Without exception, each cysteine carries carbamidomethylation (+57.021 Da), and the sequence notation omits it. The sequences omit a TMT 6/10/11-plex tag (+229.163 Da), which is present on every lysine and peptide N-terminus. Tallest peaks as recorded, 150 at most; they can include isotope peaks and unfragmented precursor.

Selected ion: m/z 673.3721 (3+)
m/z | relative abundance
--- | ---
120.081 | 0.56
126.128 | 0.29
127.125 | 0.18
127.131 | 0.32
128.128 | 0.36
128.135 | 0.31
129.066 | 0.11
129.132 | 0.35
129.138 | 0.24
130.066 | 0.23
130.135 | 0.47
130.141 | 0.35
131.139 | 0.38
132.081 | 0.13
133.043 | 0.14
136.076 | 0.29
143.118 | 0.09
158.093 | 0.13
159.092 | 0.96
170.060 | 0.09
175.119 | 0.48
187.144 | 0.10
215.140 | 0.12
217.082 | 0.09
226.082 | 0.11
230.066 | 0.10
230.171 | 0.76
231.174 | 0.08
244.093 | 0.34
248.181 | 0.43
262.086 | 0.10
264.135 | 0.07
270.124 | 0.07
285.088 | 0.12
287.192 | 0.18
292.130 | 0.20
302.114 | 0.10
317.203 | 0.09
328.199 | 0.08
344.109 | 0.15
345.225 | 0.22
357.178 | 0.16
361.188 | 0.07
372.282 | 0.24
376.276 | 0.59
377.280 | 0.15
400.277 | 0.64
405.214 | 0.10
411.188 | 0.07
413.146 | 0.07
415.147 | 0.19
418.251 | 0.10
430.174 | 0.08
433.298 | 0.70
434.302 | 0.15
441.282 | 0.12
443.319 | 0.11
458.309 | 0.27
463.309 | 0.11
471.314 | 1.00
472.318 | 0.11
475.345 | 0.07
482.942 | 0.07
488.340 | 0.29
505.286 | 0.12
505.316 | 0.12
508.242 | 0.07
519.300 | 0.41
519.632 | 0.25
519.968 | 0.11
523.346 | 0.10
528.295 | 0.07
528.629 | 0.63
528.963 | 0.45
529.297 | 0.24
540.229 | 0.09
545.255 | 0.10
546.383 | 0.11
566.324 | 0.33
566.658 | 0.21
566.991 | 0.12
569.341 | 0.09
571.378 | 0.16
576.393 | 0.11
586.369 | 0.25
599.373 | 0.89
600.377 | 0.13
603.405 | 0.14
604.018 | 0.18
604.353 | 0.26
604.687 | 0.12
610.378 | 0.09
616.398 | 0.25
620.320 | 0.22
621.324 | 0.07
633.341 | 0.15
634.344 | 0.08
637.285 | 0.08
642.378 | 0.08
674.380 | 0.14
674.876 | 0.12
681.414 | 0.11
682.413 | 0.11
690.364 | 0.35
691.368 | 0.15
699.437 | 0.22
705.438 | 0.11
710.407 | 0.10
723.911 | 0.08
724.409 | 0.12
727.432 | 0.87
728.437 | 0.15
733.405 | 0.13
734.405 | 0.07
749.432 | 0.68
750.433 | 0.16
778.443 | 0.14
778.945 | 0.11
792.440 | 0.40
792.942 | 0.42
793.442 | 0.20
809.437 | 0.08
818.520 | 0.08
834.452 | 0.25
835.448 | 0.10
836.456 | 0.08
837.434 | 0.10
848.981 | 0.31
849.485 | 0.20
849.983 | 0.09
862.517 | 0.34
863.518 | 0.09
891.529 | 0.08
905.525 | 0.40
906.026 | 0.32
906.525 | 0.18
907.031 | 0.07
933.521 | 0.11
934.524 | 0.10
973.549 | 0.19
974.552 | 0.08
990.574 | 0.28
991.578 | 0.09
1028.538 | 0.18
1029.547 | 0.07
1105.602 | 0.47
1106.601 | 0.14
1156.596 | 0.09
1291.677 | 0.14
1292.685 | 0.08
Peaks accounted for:
m/z 471.314: b(3)
m/z 159.092: W immonium
m/z 599.373: b(4)
m/z 727.432: b(5)
m/z 230.171: tag ion
m/z 749.432: y(6)
m/z 400.277: b(2)
m/z 175.119: y(1)
m/z 130.135: tag reporter
m/z 1105.602: y(9)
m/z 131.139: tag reporter
m/z 128.128: tag reporter
m/z 129.132: tag reporter
m/z 130.141: tag reporter
m/z 862.517: y(7)
m/z 244.093: internal DQ
m/z 127.131: tag reporter
m/z 128.135: tag reporter
m/z 136.076: Y immonium
m/z 126.128: tag reporter
m/z 990.574: y(8)
m/z 458.309: y(4)
m/z 586.369: y(5)
m/z 372.282: a(2)
m/z 129.138: tag reporter
m/z 699.437: a(5)
m/z 345.225: y(3)
m/z 292.130: internal YQ
m/z 973.549: y(8)-NH3
m/z 1028.538: b(7)
m/z 127.125: tag reporter
m/z 287.192: b(1)
m/z 750.433: y(6) iso1
m/z 571.378: a(4)
m/z 357.178: internal DQL
m/z 728.437: b(5) iso1
m/z 1106.601: y(9) iso1
m/z 1291.677: y(10)
m/z 158.093: y(1)-NH3
m/z 600.377: b(4) iso1
m/z 441.282: y(4)-NH3
m/z 472.318: b(3) iso1
m/z 443.319: a(3)
m/z 405.214: internal QLY
m/z 710.407: b(5)-NH3
m/z 302.114: internal WD
m/z 569.341: y(5)-NH3
m/z 1156.596: b(8)
m/z 991.578: y(8) iso1
m/z 863.518: y(7) iso1
m/z 328.199: y(3)-NH3
m/z 974.552: y(8)-NH3 iso1
m/z 430.174: internal QWD
m/z 231.174: tag ion iso1
m/z 1292.685: y(10) iso1
m/z 1029.547: b(7) iso1
m/z 264.135: internal YQ-CO
Proposed peptide: GLAQQWDQLYQLGLR (almost certain)
PTMs: only the fixed ones
Precursor error: -0.2 ppm
Intensity explained: 50%
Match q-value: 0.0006
From protein: Spectrin alpha chain, erythrocytic 1 (SPTA1, P02549)

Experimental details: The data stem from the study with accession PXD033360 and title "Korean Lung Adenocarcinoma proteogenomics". The sample was prepared from Homo sapiens. Conditions of this sample: material: lung tissue; clinical group: never-smoker lung adenocarcinoma without EGFR or ALK alteration; extract: tryptic peptides, high-pH reversed-phase fraction, global proteome; fraction: 16. The digesting enzyme was trypsin. Mass spectrometer: Q Exactive. Fragmentation method: HCD.